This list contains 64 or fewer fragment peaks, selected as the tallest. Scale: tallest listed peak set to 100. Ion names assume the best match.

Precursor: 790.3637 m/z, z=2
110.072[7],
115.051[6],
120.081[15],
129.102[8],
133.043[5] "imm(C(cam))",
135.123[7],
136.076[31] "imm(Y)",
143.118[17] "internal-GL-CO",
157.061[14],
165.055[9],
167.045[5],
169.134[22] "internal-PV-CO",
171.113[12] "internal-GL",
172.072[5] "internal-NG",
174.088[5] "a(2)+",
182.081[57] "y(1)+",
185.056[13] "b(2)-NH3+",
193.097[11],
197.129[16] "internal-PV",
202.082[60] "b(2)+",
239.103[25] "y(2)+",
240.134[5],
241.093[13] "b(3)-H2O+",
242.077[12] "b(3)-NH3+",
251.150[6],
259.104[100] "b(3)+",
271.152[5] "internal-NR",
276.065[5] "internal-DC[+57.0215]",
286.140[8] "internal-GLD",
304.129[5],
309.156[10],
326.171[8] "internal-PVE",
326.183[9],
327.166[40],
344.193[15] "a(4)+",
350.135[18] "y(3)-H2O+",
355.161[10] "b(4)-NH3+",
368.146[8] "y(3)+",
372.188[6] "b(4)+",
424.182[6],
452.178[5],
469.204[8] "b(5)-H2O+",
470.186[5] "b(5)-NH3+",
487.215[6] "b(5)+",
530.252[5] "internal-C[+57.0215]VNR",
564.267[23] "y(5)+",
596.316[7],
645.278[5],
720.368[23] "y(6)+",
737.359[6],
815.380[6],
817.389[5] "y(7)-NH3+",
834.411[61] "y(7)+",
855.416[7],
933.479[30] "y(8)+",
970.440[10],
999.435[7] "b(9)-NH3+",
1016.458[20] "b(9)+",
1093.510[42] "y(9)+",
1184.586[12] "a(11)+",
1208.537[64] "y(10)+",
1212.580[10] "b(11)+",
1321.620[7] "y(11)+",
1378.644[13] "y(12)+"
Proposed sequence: SNGLDC[+57.0215]VNRPVEGY
Reliability: confident
Modified residues: carbamidomethylation on C6
Calculated monoisotopic mass: 1578.7097 Da
Mass error: +2.0 ppm
Bonds covered: 11 of 13
Species: Mus musculus
Observed mass: 1578.713 Da
Peptide ends: one end was not made by the enzyme

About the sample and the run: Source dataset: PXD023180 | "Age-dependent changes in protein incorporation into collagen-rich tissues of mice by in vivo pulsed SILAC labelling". The sample is from Mus musculus. Experimental condition: treatment: pulsed SILAC heavy lysine diet. The proteins had been digested by trypsin. Fragmentation = HCD.